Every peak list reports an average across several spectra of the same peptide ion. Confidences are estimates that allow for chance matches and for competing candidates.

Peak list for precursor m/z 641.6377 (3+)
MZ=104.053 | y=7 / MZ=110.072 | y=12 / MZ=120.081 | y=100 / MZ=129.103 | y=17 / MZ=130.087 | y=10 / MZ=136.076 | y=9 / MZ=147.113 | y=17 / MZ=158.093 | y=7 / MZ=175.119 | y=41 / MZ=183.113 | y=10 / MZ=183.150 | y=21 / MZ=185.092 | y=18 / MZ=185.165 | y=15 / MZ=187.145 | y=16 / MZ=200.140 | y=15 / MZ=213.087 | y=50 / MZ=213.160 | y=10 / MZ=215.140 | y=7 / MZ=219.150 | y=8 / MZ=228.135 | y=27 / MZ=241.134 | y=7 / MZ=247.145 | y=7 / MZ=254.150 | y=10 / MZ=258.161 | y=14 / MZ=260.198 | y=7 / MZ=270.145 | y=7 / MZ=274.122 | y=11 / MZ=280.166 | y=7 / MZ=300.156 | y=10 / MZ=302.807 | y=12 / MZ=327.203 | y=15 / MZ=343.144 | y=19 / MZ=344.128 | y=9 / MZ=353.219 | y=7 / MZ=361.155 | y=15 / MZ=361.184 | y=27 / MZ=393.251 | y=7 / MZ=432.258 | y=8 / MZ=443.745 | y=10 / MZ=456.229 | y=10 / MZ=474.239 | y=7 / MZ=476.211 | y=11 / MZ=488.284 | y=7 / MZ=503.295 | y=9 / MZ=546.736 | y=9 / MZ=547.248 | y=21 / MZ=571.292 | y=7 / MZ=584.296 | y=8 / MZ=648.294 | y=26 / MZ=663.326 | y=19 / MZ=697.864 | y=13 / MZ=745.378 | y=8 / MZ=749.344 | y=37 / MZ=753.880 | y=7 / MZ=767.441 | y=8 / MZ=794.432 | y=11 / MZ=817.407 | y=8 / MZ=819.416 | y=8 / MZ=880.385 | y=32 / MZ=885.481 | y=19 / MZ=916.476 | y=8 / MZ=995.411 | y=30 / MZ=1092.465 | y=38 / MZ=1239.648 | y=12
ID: IC(cam)SLPLFPDMTTADADR
Estimated confidence: confident, 99%
Not ruled out: nothing close
Calculated monoisotopic mass: 1921.8914 Da
Backbone bonds with an ion: 13 of 16
Fragment assignments: 104.053 = imm. M, 120.081 = imm. F, 158.093 = y1-17, 175.119 = y1, 185.092 = int. PD-28, 213.087 = int. PD, 274.122 = b2, 343.144 = b3-18, 344.128 = int. PDM, 361.155 = b3, 361.184 = y3, 456.229 = b4-18, 474.239 = b4, 476.211 = y4, 546.736 = y10(2+), 547.248 = y5, 571.292 = b5, 648.294 = y6, 749.344 = y7, 880.385 = y8, 995.411 = y9, 1092.465 = y10

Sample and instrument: The sample comes from Escherichia coli. MS/MS fragmentation: HCD.